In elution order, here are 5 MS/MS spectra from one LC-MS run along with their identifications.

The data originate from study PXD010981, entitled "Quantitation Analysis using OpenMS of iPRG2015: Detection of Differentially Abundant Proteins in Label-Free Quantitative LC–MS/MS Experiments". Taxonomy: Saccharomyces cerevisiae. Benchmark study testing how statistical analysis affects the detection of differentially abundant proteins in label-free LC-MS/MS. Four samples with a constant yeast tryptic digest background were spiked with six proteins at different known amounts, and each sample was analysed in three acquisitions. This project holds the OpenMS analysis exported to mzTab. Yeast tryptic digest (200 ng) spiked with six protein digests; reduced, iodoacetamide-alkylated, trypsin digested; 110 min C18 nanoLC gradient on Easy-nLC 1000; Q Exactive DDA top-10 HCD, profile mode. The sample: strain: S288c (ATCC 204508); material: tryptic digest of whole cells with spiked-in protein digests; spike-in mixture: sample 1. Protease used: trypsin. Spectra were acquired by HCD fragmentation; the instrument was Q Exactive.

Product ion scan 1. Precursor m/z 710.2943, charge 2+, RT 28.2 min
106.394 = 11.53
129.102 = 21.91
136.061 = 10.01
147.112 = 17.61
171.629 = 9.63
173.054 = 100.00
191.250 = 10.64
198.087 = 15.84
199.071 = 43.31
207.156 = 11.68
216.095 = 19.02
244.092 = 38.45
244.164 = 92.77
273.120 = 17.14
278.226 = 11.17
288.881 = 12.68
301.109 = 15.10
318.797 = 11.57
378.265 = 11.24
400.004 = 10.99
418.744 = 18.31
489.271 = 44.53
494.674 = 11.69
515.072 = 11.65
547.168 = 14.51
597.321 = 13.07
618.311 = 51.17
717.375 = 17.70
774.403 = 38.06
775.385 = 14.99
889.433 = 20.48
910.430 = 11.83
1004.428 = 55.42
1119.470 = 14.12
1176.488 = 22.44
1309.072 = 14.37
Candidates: {"N[Deamidated]GAGDDDGVEGSTPK": 0.98}
Molecular formula: C55H86N16O28; Matched intensity: 61%; From protein: Chromatin structure-remodeling complex protein RSC6 (RSC6, P25632); Organism: Saccharomyces cerevisiae; Order not shown by the fragments: N1-G2, G11-T13
Assigned peaks:
ion	m/z
y1-H2O	129.102
y1	147.112
b2	173.054
a3	216.095
b3	244.092
y2	244.164
a4	273.120
b4	301.109
y5	489.271
y6	618.311
y7	717.375
y8	774.403
y9	889.433
y11	1119.470
y12	1176.488

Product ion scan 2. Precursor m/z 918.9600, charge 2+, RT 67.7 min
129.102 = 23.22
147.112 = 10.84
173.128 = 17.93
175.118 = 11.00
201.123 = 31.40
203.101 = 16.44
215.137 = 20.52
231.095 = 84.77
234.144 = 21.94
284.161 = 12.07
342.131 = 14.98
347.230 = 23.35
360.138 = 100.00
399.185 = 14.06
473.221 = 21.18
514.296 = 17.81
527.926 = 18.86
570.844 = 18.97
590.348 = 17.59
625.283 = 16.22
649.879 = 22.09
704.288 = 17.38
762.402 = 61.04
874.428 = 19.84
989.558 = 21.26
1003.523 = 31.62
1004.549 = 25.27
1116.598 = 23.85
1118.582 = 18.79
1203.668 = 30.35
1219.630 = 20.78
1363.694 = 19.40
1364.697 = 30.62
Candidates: {"TEEIC[Carbamidomethyl]SILQGDKDISK via the M+1 peak": 0.99}
Molecular formula: C76H130N20O30S; Matched intensity: 65%; From protein: Protein DOS2 (DOS2, P54858); Organism: Saccharomyces cerevisiae; Order not shown by the fragments: T1-E2, S6-I7, L8-Q9, G10-D11, K12-D13
Assigned peaks:
ion	m/z
y1-H2O	129.102
y1	147.112
internal-SI-CO	173.128
internal-SI	201.123
a2	203.101
b2	231.095
y2	234.144
b3-H2O	342.131
y3	347.230
b3	360.138
b4	473.221
y5	590.348
y7	762.402
y9	1003.523
y11	1203.668
y12	1363.694
y12 M+1	1364.697

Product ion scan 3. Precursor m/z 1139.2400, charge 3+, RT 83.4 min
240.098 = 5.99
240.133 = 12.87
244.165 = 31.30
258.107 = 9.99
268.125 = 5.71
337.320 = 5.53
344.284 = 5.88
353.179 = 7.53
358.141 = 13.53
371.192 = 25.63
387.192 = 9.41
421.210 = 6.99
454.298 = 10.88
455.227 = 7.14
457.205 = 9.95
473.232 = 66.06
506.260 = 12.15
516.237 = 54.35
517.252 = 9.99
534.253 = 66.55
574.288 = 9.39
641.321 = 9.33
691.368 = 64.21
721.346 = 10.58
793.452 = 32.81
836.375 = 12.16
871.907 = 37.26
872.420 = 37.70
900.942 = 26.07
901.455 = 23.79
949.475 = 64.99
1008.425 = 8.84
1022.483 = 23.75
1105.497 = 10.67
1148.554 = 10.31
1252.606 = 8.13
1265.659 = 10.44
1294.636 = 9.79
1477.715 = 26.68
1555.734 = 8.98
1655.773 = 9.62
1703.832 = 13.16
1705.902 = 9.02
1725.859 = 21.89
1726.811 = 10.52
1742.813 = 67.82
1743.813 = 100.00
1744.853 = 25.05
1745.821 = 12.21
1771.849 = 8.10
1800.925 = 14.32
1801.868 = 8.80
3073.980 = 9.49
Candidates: {"QELPMEVPKEPAPAPPPEPDMNNLPQNPIPK via the M+1 peak": 0.90}
Molecular formula: C152H240N38O47S2; Matched intensity: 25%; From protein: Bromodomain-containing factor 1 (BDF1, P35817); Organism: Saccharomyces cerevisiae; Order not shown by the fragments: Q1-E2, P4-V7, P8-A14, P17-D20, M21-L24, P25-N27, P28-I29, P30-K31
Assigned peaks:
ion	m/z
b2-H2O	240.098
internal-APA	240.133
y2	244.165
b2	258.107
b3-H2O	353.179
internal-PME	358.141
b3	371.192
y4	454.298
internal-PMEV	457.205
y7	793.452
y16++	900.942
y17++	949.475
y11	1265.659
y24++	1294.636
y15	1703.832

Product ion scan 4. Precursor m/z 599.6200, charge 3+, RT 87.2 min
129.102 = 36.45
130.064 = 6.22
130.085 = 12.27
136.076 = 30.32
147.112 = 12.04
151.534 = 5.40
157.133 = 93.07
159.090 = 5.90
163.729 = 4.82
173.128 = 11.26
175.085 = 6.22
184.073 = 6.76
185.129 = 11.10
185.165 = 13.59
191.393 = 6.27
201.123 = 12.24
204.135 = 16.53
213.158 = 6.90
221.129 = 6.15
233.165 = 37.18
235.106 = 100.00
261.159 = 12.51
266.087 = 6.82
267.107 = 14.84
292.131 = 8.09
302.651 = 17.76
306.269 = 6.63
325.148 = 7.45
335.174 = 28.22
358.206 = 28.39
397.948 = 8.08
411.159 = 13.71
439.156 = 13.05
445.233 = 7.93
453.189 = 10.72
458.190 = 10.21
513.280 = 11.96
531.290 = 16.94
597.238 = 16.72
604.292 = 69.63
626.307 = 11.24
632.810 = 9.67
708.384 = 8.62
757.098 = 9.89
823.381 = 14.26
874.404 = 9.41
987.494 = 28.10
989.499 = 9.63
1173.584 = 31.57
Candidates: {"ALGDEHWLTFYQMGK via the M+1 peak": 0.99}
Molecular formula: C83H118N20O23S; Matched intensity: 40%; From protein: Protein transport protein SEC39 (SEC39, Q12745); Organism: Saccharomyces cerevisiae; Order not shown by the fragments: A1-L2, G3-H6, T9-F10, Y11-Q12
Assigned peaks:
ion	m/z
y1-H2O	129.102
y1-NH3	130.085
imm(Y)	136.076
y1	147.112
a2	157.133
imm(W)	159.090
b2	185.129
y2	204.135
y3	335.174
internal-GDEH	439.156
internal-EHW	453.189
y5	626.307
y7	874.404
y8	987.494
y9	1173.584

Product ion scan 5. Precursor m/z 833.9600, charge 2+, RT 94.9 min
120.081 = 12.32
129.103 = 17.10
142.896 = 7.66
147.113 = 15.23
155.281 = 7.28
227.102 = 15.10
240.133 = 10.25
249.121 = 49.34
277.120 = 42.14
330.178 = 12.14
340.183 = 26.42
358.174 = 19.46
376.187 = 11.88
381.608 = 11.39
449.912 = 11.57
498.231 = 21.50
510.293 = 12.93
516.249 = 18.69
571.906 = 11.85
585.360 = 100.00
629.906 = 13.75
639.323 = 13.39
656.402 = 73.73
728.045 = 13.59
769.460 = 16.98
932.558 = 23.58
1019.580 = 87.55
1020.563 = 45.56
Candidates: {"EFVGTISYIAPEIVK via the M+1 peak": 0.99}
Molecular formula: C79H124N16O23; Matched intensity: 69%; From protein: Serine/threonine-protein kinase TDA1 (TDA1, Q03533); Organism: Saccharomyces cerevisiae; Order not shown by the fragments: E1-F2, G4-I6, Y8-I9, P11-V14
Assigned peaks:
ion	m/z
imm(F)	120.081
y1-H2O	129.103
y1	147.113
internal-PE	227.102
a2	249.121
b2	277.120
b3-H2O	358.174
b3	376.187
y9++	510.293
b5-H2O	516.249
y5	585.360
y6	656.402
y8	932.558
y9	1019.580